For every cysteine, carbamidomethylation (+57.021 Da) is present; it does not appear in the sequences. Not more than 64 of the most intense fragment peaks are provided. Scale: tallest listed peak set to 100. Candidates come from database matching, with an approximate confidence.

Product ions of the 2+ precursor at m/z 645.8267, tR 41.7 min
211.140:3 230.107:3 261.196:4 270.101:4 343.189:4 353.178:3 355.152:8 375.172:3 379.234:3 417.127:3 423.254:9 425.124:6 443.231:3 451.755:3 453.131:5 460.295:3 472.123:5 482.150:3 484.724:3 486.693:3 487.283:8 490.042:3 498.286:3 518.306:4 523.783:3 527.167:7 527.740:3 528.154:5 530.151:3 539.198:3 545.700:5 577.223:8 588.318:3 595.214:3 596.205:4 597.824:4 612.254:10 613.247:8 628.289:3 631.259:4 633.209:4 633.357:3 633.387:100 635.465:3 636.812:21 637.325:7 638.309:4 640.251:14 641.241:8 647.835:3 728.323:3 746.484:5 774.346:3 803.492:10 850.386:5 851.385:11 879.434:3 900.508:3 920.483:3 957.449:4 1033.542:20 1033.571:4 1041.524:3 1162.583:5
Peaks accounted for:
- y3, 423.25
- y5, 633.39
- y7, 803.49
- y9, 1033.54
- y10, 1162.58
- y8-H2O, 900.51
- b5-H2O, 527.17
- b5-NH3, 528.15
- b6-H2O, 640.25
- b8-H2O, 850.39
- a2, 230.11
- p-H2O++, 636.81
- int(IP), 211.14
- int(IPLY), 487.28
Candidate: QEDDGIPLYLK
Posterior probability: 99%
Elemental formula: C58H91N13O20 | Theoretical neutral mass: 1289.6503 Da | Precursor error: -8.9 ppm | Explained intensity: 51% | Measured neutral mass: 1289.639 Da

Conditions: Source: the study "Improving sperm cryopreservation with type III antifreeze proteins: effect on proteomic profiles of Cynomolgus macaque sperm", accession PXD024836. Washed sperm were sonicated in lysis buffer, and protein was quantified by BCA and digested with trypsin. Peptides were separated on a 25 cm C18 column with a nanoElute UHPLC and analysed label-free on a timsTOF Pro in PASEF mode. Conditions of this sample: organism: Macaca fascicularis; material: sperm. Cleaved with trypsin. The instrument was timsTOF Pro.